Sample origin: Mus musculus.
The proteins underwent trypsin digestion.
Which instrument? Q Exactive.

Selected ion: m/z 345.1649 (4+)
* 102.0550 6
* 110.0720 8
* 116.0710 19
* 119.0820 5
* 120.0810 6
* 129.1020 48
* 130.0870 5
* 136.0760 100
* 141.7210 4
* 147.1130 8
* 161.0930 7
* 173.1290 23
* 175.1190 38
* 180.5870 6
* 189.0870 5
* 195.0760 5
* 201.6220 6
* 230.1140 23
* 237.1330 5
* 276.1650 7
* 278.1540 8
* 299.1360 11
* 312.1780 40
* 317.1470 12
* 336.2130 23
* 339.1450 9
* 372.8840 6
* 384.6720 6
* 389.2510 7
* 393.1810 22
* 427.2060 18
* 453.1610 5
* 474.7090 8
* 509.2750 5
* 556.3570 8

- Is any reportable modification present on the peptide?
  Yes, list deamidation on N9.

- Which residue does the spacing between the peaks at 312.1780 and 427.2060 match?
  Subtraction gives 115.0280, which matches the residue mass of asparagine (N) with deamidation (115.0269).

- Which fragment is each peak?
  136.0760 immonium Y, 312.1780 y2, 175.1190 y1, 230.1140 b2, 393.1810 y6++, 427.2060 y3, 317.1470 b3, 299.1360 b3-H2O, 110.0720 immonium H, 278.1540 y4++, 474.7090 y7++, 384.6720 y6-NH3++

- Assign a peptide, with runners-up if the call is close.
  TQSIYDDKN[+0.9840]HR
Estimated confidence: secure, 99%

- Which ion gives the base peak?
  Identity of m/z 136.0760: immonium Y - the immonium ion of tyrosine.